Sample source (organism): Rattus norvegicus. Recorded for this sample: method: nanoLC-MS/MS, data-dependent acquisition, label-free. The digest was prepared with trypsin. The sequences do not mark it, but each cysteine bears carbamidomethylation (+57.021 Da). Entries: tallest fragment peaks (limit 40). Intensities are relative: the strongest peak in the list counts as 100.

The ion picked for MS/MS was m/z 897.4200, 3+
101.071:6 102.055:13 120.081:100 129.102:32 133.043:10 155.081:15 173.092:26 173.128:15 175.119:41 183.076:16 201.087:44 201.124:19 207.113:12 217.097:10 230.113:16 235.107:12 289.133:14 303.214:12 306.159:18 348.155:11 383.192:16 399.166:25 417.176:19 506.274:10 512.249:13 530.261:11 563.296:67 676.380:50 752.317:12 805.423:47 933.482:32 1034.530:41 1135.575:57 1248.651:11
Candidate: EAFSLFDKDGDGCITTQELGTVMR, probability 0.99
Modifications: only the fixed ones
Error: +0.7 ppm
Intensity explained: 85%
Cleavages seen: 12 of 23
Order not shown by the fragments: E1-A2, S4-C13, T21-V22
Assignments:
101.071 6 imm Q
102.055 13 a1
120.081 100 imm F
129.102 32 ?
133.043 10 imm C(cam)
155.081 15 ?
173.092 26 a2
173.128 15 internal-SL-CO
175.119 41 y1
183.076 16 b2-H2O
201.087 44 b2
201.124 19 internal-SL
207.113 12 internal-FS-CO
217.097 10 internal-FS-H2O
230.113 16 internal-TQ
235.107 12 internal-FS
289.133 14 y2-NH3
303.214 12 ?
306.159 18 y2
348.155 11 b3
383.192 16 ?
399.166 25 ?
417.176 19 b4-H2O
506.274 10 y4
512.249 13 ?
530.261 11 b5-H2O
563.296 67 y5
676.380 50 y6
752.317 12 ?
805.423 47 y7
933.482 32 y8
1034.530 41 y9
1135.575 57 y10
1248.651 11 y11